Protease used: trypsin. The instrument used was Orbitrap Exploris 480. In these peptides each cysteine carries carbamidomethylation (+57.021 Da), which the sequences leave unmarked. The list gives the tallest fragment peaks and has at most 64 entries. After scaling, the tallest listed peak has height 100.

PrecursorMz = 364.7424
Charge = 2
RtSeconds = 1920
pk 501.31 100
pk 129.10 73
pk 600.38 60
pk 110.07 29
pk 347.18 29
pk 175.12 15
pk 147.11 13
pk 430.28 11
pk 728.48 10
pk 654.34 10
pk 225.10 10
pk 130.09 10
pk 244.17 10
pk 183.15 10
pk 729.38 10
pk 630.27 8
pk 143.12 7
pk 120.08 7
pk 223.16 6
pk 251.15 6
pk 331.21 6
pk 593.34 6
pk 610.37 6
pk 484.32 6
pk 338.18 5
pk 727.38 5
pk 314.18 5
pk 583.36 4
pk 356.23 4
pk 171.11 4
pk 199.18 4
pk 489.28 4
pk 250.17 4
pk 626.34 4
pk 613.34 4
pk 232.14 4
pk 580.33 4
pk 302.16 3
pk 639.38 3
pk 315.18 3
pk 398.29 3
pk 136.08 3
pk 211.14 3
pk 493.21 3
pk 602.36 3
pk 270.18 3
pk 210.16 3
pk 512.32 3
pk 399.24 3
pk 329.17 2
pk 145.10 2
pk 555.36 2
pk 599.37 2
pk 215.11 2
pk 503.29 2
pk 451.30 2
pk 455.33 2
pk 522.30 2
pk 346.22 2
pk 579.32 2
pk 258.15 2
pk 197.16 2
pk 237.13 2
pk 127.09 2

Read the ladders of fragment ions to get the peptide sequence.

Neutral mass 727.470 Da (precursor m/z 364.7424, 2+).

We read the y series from the C-terminus, starting from water plus a proton (19.018):
y1 175.12: +156.10 = R
y2 232.14: +57.02 = G
y3 331.21: +99.07 = V
y4 430.28: +99.07 = V
y5 501.31: +71.03 = A
y6 600.38: +99.07 = V
MH+ exceeds the last y ion by 128.10, corresponding to K

The peptide that matches is KVAVVGR, with a calculated mass of 727.470 Da.

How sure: 99%
Fragment annotation: 175.12 [y1], 210.16 [b2-H2O], 211.14 [b2-NH3], 215.11 [y2-NH3], 232.14 [y2], 270.18 [internal-VAV], 314.18 [y3-NH3], 331.21 [y3], 356.23 [precursor-NH3++], 430.28 [y4], 501.31 [y5], 583.36 [y6-NH3], 600.38 [y6], 728.48 [precursor]